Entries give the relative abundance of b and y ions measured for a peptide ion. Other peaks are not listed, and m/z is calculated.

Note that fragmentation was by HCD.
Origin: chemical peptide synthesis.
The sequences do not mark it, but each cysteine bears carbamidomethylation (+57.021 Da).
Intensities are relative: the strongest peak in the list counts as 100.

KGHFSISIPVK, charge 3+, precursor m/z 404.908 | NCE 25
productMz: 147.113; rel_int: 28; label: y1
productMz: 172.121; rel_int: 6; label: y3(2+)
productMz: 186.124; rel_int: 2; label: b2
productMz: 228.663; rel_int: 2; label: y4(2+)
productMz: 235.629; rel_int: 2; label: b4(2+)
productMz: 246.181; rel_int: 5; label: y2
productMz: 279.145; rel_int: 16; label: b5(2+)
productMz: 323.183; rel_int: 19; label: b3
productMz: 328.721; rel_int: 4; label: y6(2+)
productMz: 335.687; rel_int: 8; label: b6(2+)
productMz: 343.234; rel_int: 100; label: y3
productMz: 379.203; rel_int: 13; label: b7(2+)
productMz: 435.745; rel_int: 22; label: b8(2+)
productMz: 456.318; rel_int: 10; label: y4
productMz: 470.251; rel_int: 5; label: b4
productMz: 484.272; rel_int: 5; label: b9(2+)
productMz: 533.806; rel_int: 2; label: b10(2+)
productMz: 542.811; rel_int: 6; label: y10(2+)
productMz: 543.350; rel_int: 58; label: y5
productMz: 557.283; rel_int: 18; label: b5
productMz: 656.434; rel_int: 19; label: y6
productMz: 670.367; rel_int: 3; label: b6
productMz: 743.466; rel_int: 12; label: y7
productMz: 757.399; rel_int: 12; label: b7
productMz: 870.483; rel_int: 8; label: b8

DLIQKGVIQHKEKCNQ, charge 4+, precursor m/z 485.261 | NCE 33
productMz: 147.076; rel_int: 57; label: y1
productMz: 229.118; rel_int: 54; label: b2
productMz: 261.119; rel_int: 7; label: y2
productMz: 342.202; rel_int: 5; label: b3
productMz: 395.533; rel_int: 2; label: y9(3+)
productMz: 403.695; rel_int: 7; label: y6(2+)
productMz: 421.150; rel_int: 7; label: y3
productMz: 447.563; rel_int: 2; label: y11(3+)
productMz: 470.261; rel_int: 2; label: b4
productMz: 472.224; rel_int: 24; label: y7(2+)
productMz: 490.261; rel_int: 13; label: y12(3+)
productMz: 532.947; rel_int: 15; label: y13(3+)
productMz: 536.254; rel_int: 9; label: y8(2+)
productMz: 549.245; rel_int: 7; label: y4
productMz: 570.642; rel_int: 100; label: y14(3+)
productMz: 592.796; rel_int: 30; label: y9(2+)
productMz: 597.989; rel_int: 2; label: b15(3+)
productMz: 608.337; rel_int: 9; label: y15(3+)
productMz: 642.330; rel_int: 9; label: y10(2+)
productMz: 655.377; rel_int: 7; label: b6
productMz: 670.841; rel_int: 76; label: y11(2+)
productMz: 678.288; rel_int: 13; label: y5
productMz: 734.888; rel_int: 95; label: y12(2+)
productMz: 754.446; rel_int: 2; label: b7
productMz: 798.917; rel_int: 10; label: y13(2+)
productMz: 806.383; rel_int: 13; label: y6
productMz: 943.441; rel_int: 10; label: y7
productMz: 1071.500; rel_int: 2; label: y8

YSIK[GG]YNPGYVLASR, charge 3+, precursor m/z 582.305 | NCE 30
productMz: 175.119; rel_int: 9; label: y1
productMz: 223.640; rel_int: 2; label: y4(2+)
productMz: 251.103; rel_int: 15; label: b2
productMz: 262.151; rel_int: 9; label: y2
productMz: 273.174; rel_int: 3; label: y5(2+)
productMz: 333.188; rel_int: 45; label: y3
productMz: 364.187; rel_int: 1; label: b3
productMz: 431.743; rel_int: 48; label: y8(2+)
productMz: 442.219; rel_int: 2; label: b6(2+)
productMz: 446.272; rel_int: 100; label: y4
productMz: 488.764; rel_int: 2; label: y9(2+)
productMz: 490.745; rel_int: 1; label: b7(2+)
productMz: 519.256; rel_int: 6; label: b8(2+)
productMz: 545.341; rel_int: 85; label: y5
productMz: 600.788; rel_int: 3; label: b9(2+)
productMz: 606.325; rel_int: 8; label: b4
productMz: 650.322; rel_int: 1; label: b10(2+)
productMz: 691.365; rel_int: 6; label: y11(2+)
productMz: 708.404; rel_int: 48; label: y6
productMz: 747.907; rel_int: 3; label: y12(2+)
productMz: 765.425; rel_int: 32; label: y7
productMz: 769.388; rel_int: 7; label: b5
productMz: 862.478; rel_int: 36; label: y8
productMz: 883.431; rel_int: 10; label: b6
productMz: 976.521; rel_int: 4; label: y9
productMz: 1037.505; rel_int: 11; label: b8
productMz: 1139.584; rel_int: 4; label: y10
productMz: 1200.568; rel_int: 5; label: b9

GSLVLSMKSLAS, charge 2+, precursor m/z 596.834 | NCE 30
productMz: 106.050; rel_int: 23; label: y1
productMz: 145.061; rel_int: 3; label: b2
productMz: 177.087; rel_int: 37; label: y2
productMz: 258.145; rel_int: 77; label: b3
productMz: 357.213; rel_int: 66; label: b4
productMz: 377.203; rel_int: 3; label: y4
productMz: 470.297; rel_int: 14; label: b5
productMz: 505.298; rel_int: 26; label: y5
productMz: 544.313; rel_int: 3; label: b11(2+)
productMz: 568.323; rel_int: 12; label: y11(2+)
productMz: 636.339; rel_int: 26; label: y6
productMz: 723.371; rel_int: 95; label: y7
productMz: 836.455; rel_int: 100; label: y8
productMz: 903.497; rel_int: 20; label: b9
productMz: 935.523; rel_int: 28; label: y9
productMz: 1016.581; rel_int: 12; label: b10
productMz: 1087.618; rel_int: 6; label: b11

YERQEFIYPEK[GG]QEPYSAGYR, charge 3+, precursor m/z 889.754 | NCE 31
productMz: 175.119; rel_int: 6; label: y1
productMz: 395.204; rel_int: 6; label: y3
productMz: 407.198; rel_int: 4; label: y7(2+)
productMz: 427.196; rel_int: 6; label: b6(2+)
productMz: 449.214; rel_int: 5; label: b3
productMz: 466.241; rel_int: 6; label: y4
productMz: 553.273; rel_int: 11; label: y5
productMz: 656.818; rel_int: 3; label: y10(2+)
productMz: 706.315; rel_int: 14; label: b5
productMz: 716.336; rel_int: 9; label: y6
productMz: 769.865; rel_int: 34; label: y12(2+)
productMz: 813.389; rel_int: 100; label: y7
productMz: 851.397; rel_int: 11; label: y13(2+)
productMz: 853.384; rel_int: 26; label: b6
productMz: 942.432; rel_int: 38; label: y8
productMz: 966.468; rel_int: 53; label: b7
productMz: 1070.490; rel_int: 38; label: y9
productMz: 1101.510; rel_int: 41; label: b16(2+)
productMz: 1129.531; rel_int: 86; label: b8
productMz: 1312.628; rel_int: 12; label: y10
productMz: 1355.627; rel_int: 18; label: b10
productMz: 1441.671; rel_int: 5; label: y11
productMz: 1538.723; rel_int: 19; label: y12

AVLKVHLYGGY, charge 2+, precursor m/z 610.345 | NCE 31
productMz: 171.113; rel_int: 100; label: b2
productMz: 182.081; rel_int: 72; label: y1
productMz: 239.103; rel_int: 48; label: y2
productMz: 284.197; rel_int: 18; label: b3
productMz: 296.124; rel_int: 44; label: y3
productMz: 324.713; rel_int: 29; label: b6(2+)
productMz: 381.255; rel_int: 43; label: b7(2+)
productMz: 412.292; rel_int: 8; label: b4
productMz: 459.187; rel_int: 36; label: y4
productMz: 462.787; rel_int: 16; label: b8(2+)
productMz: 468.751; rel_int: 11; label: y8(2+)
productMz: 491.298; rel_int: 29; label: b9(2+)
productMz: 511.360; rel_int: 23; label: b5
productMz: 519.808; rel_int: 24; label: b10(2+)
productMz: 525.293; rel_int: 78; label: y9(2+)
productMz: 572.271; rel_int: 20; label: y5
productMz: 574.827; rel_int: 19; label: y10(2+)
productMz: 648.419; rel_int: 73; label: b6
productMz: 709.330; rel_int: 39; label: y6
productMz: 761.503; rel_int: 64; label: b7
productMz: 808.399; rel_int: 34; label: y7
productMz: 924.567; rel_int: 19; label: b8
productMz: 936.494; rel_int: 56; label: y8
productMz: 981.588; rel_int: 6; label: b9
productMz: 1038.609; rel_int: 10; label: b10
productMz: 1049.578; rel_int: 74; label: y9
productMz: 1148.646; rel_int: 2; label: y10

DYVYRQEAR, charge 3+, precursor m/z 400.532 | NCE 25
productMz: 175.119; rel_int: 2; label: y1
productMz: 246.156; rel_int: 8; label: y2
productMz: 279.098; rel_int: 8; label: b2
productMz: 330.183; rel_int: 3; label: y5(2+)
productMz: 411.714; rel_int: 46; label: y6(2+)
productMz: 461.249; rel_int: 100; label: y7(2+)
productMz: 503.257; rel_int: 2; label: y4
productMz: 542.780; rel_int: 4; label: y8(2+)

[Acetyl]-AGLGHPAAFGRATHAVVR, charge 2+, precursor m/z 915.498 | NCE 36
productMz: 171.076; rel_int: 4; label: b2
productMz: 175.119; rel_int: 88; label: y1
productMz: 274.187; rel_int: 12; label: y2
productMz: 284.160; rel_int: 35; label: b3
productMz: 341.182; rel_int: 22; label: b4
productMz: 373.256; rel_int: 7; label: y3
productMz: 444.293; rel_int: 12; label: y4
productMz: 478.241; rel_int: 100; label: b5
productMz: 575.294; rel_int: 8; label: b6
productMz: 581.352; rel_int: 14; label: y5
productMz: 592.836; rel_int: 2; label: y11(2+)
productMz: 625.325; rel_int: 4; label: b13(2+)
productMz: 646.331; rel_int: 16; label: b7
productMz: 676.881; rel_int: 45; label: y13(2+)
productMz: 682.399; rel_int: 10; label: y6
productMz: 693.855; rel_int: 20; label: b14(2+)
productMz: 717.368; rel_int: 11; label: b8
productMz: 729.373; rel_int: 26; label: b15(2+)
productMz: 745.410; rel_int: 14; label: y14(2+)
productMz: 753.437; rel_int: 18; label: y7
productMz: 773.921; rel_int: 7; label: y15(2+)
productMz: 778.908; rel_int: 17; label: b16(2+)
productMz: 828.442; rel_int: 8; label: b17(2+)
productMz: 858.974; rel_int: 5; label: y17(2+)
productMz: 864.436; rel_int: 9; label: b9
productMz: 966.559; rel_int: 3; label: y9
productMz: 1077.559; rel_int: 4; label: b11
productMz: 1113.628; rel_int: 3; label: y10
productMz: 1249.644; rel_int: 6; label: b13
productMz: 1352.755; rel_int: 18; label: y13
productMz: 1556.808; rel_int: 3; label: b16
productMz: 1655.876; rel_int: 6; label: b17

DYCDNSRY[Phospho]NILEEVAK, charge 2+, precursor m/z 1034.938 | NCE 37
productMz: 147.113; rel_int: 56; label: y1
productMz: 218.150; rel_int: 100; label: y2
productMz: 279.098; rel_int: 15; label: b2
productMz: 317.218; rel_int: 42; label: y3
productMz: 439.128; rel_int: 13; label: b3
productMz: 446.261; rel_int: 24; label: y4
productMz: 554.155; rel_int: 8; label: b4
productMz: 575.304; rel_int: 24; label: y5
productMz: 577.684; rel_int: 10; label: b8(2+)
productMz: 634.706; rel_int: 72; label: b9(2+)
productMz: 688.388; rel_int: 15; label: y6
productMz: 691.248; rel_int: 49; label: b10(2+)
productMz: 747.790; rel_int: 8; label: b11(2+)
productMz: 758.364; rel_int: 11; label: y12(2+)
productMz: 812.311; rel_int: 6; label: b12(2+)
productMz: 911.331; rel_int: 11; label: b7
productMz: 977.424; rel_int: 6; label: y15(2+)
productMz: 1154.361; rel_int: 14; label: b8
productMz: 1268.404; rel_int: 62; label: b9
productMz: 1381.488; rel_int: 37; label: b10
productMz: 1494.572; rel_int: 14; label: b11
productMz: 1623.615; rel_int: 12; label: b12
productMz: 1752.657; rel_int: 6; label: b13

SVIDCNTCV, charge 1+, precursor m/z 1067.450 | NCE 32
productMz: 187.108; rel_int: 100; label: b2
productMz: 278.117; rel_int: 77; label: y2
productMz: 300.192; rel_int: 38; label: b3
productMz: 379.165; rel_int: 42; label: y3
productMz: 415.219; rel_int: 44; label: b4
productMz: 575.249; rel_int: 32; label: b5
productMz: 653.238; rel_int: 27; label: y5
productMz: 689.292; rel_int: 23; label: b6
productMz: 790.340; rel_int: 37; label: b7

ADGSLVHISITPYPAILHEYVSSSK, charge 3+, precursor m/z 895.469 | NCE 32
productMz: 147.113; rel_int: 12; label: y1
productMz: 187.071; rel_int: 10; label: b2
productMz: 234.145; rel_int: 20; label: y2
productMz: 244.093; rel_int: 8; label: b3
productMz: 321.177; rel_int: 15; label: y3
productMz: 331.125; rel_int: 18; label: b4
productMz: 408.209; rel_int: 33; label: y4
productMz: 468.725; rel_int: 24; label: y8(2+)
productMz: 507.277; rel_int: 17; label: y5
productMz: 525.267; rel_int: 17; label: y9(2+)
productMz: 543.277; rel_int: 14; label: b6
productMz: 547.796; rel_int: 12; label: b11(2+)
productMz: 596.322; rel_int: 22; label: b12(2+)
productMz: 665.854; rel_int: 100; label: y12(2+)
productMz: 670.341; rel_int: 25; label: y6
productMz: 677.854; rel_int: 10; label: b13(2+)
productMz: 680.336; rel_int: 51; label: b7
productMz: 793.420; rel_int: 46; label: b8
productMz: 795.912; rel_int: 24; label: y14(2+)
productMz: 799.383; rel_int: 40; label: y7
productMz: 846.436; rel_int: 13; label: y15(2+)
productMz: 880.452; rel_int: 25; label: b9
productMz: 936.442; rel_int: 91; label: y8
productMz: 946.494; rel_int: 13; label: y17(2+)
productMz: 993.536; rel_int: 20; label: b10
productMz: 1008.033; rel_int: 8; label: b19(2+)
productMz: 1049.526; rel_int: 49; label: y9
productMz: 1071.565; rel_int: 16; label: y19(2+)
productMz: 1094.584; rel_int: 55; label: b11
productMz: 1162.610; rel_int: 19; label: y10
productMz: 1233.647; rel_int: 27; label: y11
productMz: 1330.700; rel_int: 81; label: y12
productMz: 1354.700; rel_int: 40; label: b13
productMz: 1493.763; rel_int: 13; label: y13
productMz: 1590.816; rel_int: 29; label: y14

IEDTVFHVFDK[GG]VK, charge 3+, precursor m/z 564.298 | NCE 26
productMz: 147.113; rel_int: 2; label: y1
productMz: 243.134; rel_int: 29; label: b2
productMz: 358.161; rel_int: 3; label: b3
productMz: 421.706; rel_int: 2; label: b7(2+)
productMz: 471.240; rel_int: 1; label: b8(2+)
productMz: 488.319; rel_int: 3; label: y3
productMz: 493.775; rel_int: 3; label: y7(2+)
productMz: 567.309; rel_int: 8; label: y8(2+)
productMz: 603.346; rel_int: 2; label: y4
productMz: 616.843; rel_int: 4; label: y9(2+)
productMz: 667.367; rel_int: 10; label: y10(2+)
productMz: 724.880; rel_int: 100; label: y11(2+)
productMz: 750.414; rel_int: 7; label: y5
productMz: 789.402; rel_int: 73; label: y12(2+)
productMz: 849.483; rel_int: 5; label: y6
productMz: 986.542; rel_int: 3; label: y7
productMz: 1133.610; rel_int: 2; label: y8

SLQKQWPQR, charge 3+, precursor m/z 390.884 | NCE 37
productMz: 175.119; rel_int: 48; label: y1
productMz: 200.619; rel_int: 6; label: y3(2+)
productMz: 201.123; rel_int: 10; label: b2
productMz: 303.178; rel_int: 16; label: y2
productMz: 329.182; rel_int: 3; label: b3
productMz: 400.230; rel_int: 100; label: y3
productMz: 585.336; rel_int: 6; label: b5
productMz: 586.310; rel_int: 31; label: y4
productMz: 714.368; rel_int: 24; label: y5
productMz: 842.463; rel_int: 4; label: y6